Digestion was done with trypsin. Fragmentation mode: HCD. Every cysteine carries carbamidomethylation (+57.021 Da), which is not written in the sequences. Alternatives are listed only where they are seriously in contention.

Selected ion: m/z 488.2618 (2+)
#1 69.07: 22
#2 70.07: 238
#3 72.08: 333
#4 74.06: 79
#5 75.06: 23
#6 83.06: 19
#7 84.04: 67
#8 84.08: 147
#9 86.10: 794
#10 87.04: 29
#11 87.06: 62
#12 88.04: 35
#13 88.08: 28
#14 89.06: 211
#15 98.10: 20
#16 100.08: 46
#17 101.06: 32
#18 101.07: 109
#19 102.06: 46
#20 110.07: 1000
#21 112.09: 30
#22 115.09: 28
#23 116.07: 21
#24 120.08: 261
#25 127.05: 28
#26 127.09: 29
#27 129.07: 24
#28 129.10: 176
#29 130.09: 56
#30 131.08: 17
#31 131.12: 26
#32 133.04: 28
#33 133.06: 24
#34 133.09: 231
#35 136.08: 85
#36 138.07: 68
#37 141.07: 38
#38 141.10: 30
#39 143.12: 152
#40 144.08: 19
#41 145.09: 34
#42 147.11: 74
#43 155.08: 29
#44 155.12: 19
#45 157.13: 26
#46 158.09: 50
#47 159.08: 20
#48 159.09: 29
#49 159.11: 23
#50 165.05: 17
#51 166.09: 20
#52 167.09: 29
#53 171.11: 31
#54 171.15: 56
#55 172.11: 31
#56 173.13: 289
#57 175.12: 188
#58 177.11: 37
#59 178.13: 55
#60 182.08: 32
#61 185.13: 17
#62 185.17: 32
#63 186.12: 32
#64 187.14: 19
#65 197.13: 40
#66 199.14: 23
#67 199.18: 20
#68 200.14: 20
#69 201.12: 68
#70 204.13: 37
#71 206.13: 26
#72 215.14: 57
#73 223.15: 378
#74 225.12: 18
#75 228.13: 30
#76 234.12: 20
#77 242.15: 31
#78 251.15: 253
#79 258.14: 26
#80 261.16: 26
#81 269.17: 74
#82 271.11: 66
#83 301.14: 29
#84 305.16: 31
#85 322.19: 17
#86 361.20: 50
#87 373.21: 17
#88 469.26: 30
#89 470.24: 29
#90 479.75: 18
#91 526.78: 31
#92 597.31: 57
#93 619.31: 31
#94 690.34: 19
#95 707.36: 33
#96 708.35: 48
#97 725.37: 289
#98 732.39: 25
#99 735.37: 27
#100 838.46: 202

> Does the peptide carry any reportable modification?
No, none to report.

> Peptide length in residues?
It contains 7 residues.

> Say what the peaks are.
175.12: y1 +R, 322.19: y2 +F, 469.26: y3 +F, 597.31: y4 +Q, 725.37: y5 +Q, 838.46: y6 +L, 251.15: b2 +HL, 158.09: y1-NH3, 305.16: y2-NH3, 708.35: y5-NH3, 361.20: b3-H2O, 223.15: a2, 479.75: prec-NH3(2+), 242.15: int. LQ, 84.04: Imm-Q-NH3, 86.10: Imm-L/I, 101.07: Imm-Q, 110.07: Imm-H, 112.09: Imm-R-NH3, 120.08: Imm-F

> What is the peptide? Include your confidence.
HLQQFFR (confident)

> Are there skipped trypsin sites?
Zero.

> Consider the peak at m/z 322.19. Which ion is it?
Ion: y2. m/z: 322.19. Corresponds to the last 2 residues (FR), charge 1+.